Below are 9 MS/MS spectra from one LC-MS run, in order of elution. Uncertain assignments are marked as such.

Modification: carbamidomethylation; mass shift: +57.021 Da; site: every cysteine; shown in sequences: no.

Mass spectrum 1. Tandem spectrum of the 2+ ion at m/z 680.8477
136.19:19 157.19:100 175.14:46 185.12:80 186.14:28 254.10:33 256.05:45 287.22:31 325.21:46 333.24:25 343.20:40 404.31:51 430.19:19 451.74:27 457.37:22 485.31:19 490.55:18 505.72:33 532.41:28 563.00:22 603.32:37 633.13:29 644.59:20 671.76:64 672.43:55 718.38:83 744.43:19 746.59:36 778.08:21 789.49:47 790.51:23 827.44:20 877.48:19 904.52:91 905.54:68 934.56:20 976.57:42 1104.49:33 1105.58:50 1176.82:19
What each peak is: 175.14 (y1); 333.24 (y3); 404.31 (y4); 532.41 (y5); 603.32 (y6); 718.38 (y7); 789.49 (y8); 904.52 (y9); 1104.49 (y11); 185.12 (b2); 256.05 (b3); 343.20 (b4); 325.21 (b4-H2O); 157.19 (a2); 671.76 (precursor-H2O 2+); 790.51 (y8 13C); 905.54 (y9 13C)
Call: AIASLDADAQATGR via the M+1 peak (prob. 0.99)
Cleavages seen: 11 of 13

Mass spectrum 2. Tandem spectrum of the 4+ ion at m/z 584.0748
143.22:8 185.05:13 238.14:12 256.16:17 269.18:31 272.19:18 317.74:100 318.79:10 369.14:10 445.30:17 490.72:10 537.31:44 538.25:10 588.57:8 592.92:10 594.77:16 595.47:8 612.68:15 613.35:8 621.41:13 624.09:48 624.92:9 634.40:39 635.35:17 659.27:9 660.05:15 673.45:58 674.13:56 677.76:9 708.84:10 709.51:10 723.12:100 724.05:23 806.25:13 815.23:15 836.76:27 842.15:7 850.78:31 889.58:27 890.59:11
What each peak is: -
Call: no reliable match

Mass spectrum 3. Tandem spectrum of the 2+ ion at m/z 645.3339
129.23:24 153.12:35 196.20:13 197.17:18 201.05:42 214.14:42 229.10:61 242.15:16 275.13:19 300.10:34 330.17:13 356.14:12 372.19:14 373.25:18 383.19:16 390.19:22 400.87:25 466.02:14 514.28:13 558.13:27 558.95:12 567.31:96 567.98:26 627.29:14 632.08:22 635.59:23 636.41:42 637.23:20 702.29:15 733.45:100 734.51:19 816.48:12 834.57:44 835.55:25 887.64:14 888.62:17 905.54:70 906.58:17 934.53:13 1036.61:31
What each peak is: 275.13 (y3); 390.19 (y4); 733.45 (y7); 834.57 (y8); 905.54 (y9); 1036.61 (y10); 567.31 (y11 2+); 372.19 (y4-H2O); 373.25 (y4-NH3); 816.48 (y8-H2O); 129.23 (a2 or y1-H2O); 734.51 (y7 13C); 835.55 (y8 13C); 906.58 (y9 13C)
Call: GVPMATPVFN(deam)GAK (prob. 0.98)
Cleavages seen: 7 of 12

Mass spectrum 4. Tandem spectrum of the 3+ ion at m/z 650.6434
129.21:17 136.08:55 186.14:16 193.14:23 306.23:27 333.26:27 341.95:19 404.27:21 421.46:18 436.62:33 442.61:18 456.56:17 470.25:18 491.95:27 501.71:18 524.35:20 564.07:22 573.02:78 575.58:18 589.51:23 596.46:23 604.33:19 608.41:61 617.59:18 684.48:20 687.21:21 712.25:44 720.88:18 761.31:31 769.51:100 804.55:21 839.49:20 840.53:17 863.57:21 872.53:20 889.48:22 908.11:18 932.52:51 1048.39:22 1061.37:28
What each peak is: 333.26 (y2); 470.25 (y3); 617.59 (y4); 761.31 (y6); 889.48 (y7); 712.25 (b6); 769.51 (b7); 932.52 (b8); 1061.37 (b9); 129.21 (y1-H2O); 872.53 (y7-NH3); 684.48 (a6); 136.08 (Y immonium)
Call: (fo)-EAVRDIGYEQSGFHWK (prob. 0.55); none of these (prob. 0.45)

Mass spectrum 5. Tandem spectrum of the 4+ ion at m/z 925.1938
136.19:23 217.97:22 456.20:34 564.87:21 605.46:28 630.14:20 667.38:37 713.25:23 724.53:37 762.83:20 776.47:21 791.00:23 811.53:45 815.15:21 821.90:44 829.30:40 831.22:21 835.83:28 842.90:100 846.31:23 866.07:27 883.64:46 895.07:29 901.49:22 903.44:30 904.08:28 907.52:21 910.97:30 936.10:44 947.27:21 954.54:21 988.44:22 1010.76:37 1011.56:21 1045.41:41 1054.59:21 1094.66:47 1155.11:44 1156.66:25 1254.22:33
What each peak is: 456.20 (y4); 667.38 (y6); 724.53 (y7); 811.53 (y8); 1155.11 (b20 2+); 1156.66 (y11-NH3); 1010.76 (b17 2+ or y10); 136.19 (Y immonium)
Call: FDRVYGQQQVMAHQMSISMAQSYAQSGPNPALR via the M+1 peak (prob. 0.25); none of these (prob. 0.75)

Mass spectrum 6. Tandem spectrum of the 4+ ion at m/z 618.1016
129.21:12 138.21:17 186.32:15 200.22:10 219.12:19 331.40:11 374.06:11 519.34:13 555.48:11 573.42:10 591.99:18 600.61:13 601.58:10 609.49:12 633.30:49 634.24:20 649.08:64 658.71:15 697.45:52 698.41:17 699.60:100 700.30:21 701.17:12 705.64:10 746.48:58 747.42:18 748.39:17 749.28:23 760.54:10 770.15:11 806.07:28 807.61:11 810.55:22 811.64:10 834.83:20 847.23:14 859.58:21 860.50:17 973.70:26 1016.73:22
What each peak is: 697.45 (y6); 810.55 (y7); 649.08 (y12 2+); 699.60 (y13 2+); 749.28 (y14 2+); 806.07 (y15 2+); 633.30 (b5); 746.48 (b6); 859.58 (b7); 973.70 (b8); 634.24 (b5 13C); 698.41 (y6 13C); 747.42 (b6 13C); 811.64 (y7 13C)
Call: RVVYDLINVTN(deam)GDAKLPQALIR (prob. 0.60); none of these (prob. 0.40)

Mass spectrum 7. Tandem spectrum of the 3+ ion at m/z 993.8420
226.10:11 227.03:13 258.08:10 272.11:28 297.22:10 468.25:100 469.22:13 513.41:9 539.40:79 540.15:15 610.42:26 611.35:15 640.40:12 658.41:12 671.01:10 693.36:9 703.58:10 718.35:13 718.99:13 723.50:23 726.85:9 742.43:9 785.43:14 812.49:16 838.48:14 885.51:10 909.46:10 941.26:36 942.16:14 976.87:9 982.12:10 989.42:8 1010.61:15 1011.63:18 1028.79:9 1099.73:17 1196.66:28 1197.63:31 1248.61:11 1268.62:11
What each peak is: 468.25 (y4); 539.40 (y5); 610.42 (y6); 723.50 (y7); 838.48 (y8); 909.46 (y9); 658.41 (b7); 1099.73 (b12); 1196.66 (b13); 640.40 (b7-H2O); 1010.61 (b11-H2O); 812.49 (b18-H2O 2+); 272.11 (y2 or a3); 469.22 (y4 13C)
Call: IADGTLSLAGEAPGYAGPVAGEAADLAAPVPR via the M+2 peak (prob. 0.90)
Cleavages seen: 9 of 31

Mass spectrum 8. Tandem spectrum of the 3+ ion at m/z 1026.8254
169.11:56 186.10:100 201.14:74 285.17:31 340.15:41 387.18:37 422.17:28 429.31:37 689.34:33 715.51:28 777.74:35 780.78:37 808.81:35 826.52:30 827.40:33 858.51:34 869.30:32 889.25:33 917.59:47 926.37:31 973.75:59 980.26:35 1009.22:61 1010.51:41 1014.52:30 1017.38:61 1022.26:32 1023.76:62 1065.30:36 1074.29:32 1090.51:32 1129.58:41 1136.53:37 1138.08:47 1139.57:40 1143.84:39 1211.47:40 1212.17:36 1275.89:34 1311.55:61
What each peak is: 826.52 (y7); 917.59 (y16 2+); 973.75 (y17 2+); 1074.29 (y19 2+); 1138.08 (y20 2+); 1211.47 (y21 2+); 1275.89 (y22 2+); 1311.55 (y23 2+); 186.10 (b2); 285.17 (b3); 808.81 (b16 2+)
Call: GQVTAAEFQEALAN(deam)SPYTLEMSADHIQR (prob. 0.75); none of these (prob. 0.25)

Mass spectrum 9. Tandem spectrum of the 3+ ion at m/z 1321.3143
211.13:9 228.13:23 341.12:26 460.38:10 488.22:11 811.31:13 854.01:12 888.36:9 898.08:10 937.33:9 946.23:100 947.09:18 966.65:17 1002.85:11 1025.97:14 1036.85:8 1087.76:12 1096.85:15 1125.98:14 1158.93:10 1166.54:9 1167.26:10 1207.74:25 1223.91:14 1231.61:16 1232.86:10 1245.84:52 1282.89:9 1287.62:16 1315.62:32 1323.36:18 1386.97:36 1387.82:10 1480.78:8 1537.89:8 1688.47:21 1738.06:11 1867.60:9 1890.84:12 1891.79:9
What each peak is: 966.65 (y8); 1231.61 (y11); 854.01 (y16 2+); 1890.84 (y18); 946.23 (y18 2+); 1002.85 (y19 2+); 1166.54 (y22 2+); 1287.62 (y24 2+); 1386.97 (y26 2+); 1207.74 (y34 3+); 1867.60 (y35 2+); 228.13 (b2); 341.12 (b3); 488.22 (b4); 888.36 (b8); 211.13 (b2-NH3); 1891.79 (y18 13C)
Call: VQLFVDADDADAKQLAEQIPSTTSADHGAPFAEIFSR via the M+1 peak (prob. 0.65); VQLFVDADDADAKQ(deam)LAEQIPSTTSADHGAPFAEIFSR (prob. 0.10); VQLFVDADDADAKQLAEQ(deam)IPSTTSADHGAPFAEIFSR (prob. 0.10); none of these (prob. 0.15)

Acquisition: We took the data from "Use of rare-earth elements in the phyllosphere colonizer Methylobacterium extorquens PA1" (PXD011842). Taxonomy: Methylorubrum extorquens PA1. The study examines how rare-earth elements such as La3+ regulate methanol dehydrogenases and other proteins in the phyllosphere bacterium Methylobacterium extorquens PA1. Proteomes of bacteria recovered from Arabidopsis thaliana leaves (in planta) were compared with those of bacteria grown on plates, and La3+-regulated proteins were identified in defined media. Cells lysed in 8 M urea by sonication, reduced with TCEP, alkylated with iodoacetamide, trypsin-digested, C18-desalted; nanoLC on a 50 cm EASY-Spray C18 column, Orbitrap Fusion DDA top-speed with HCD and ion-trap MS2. Conditions of this sample: strain: PA1; material: bacterial cells. Digestion of the proteins employed trypsin. Mass spectrometer: Orbitrap Fusion. Fragmentation method: HCD. Fragment masses are of low resolution, good to about 0.5 m/z.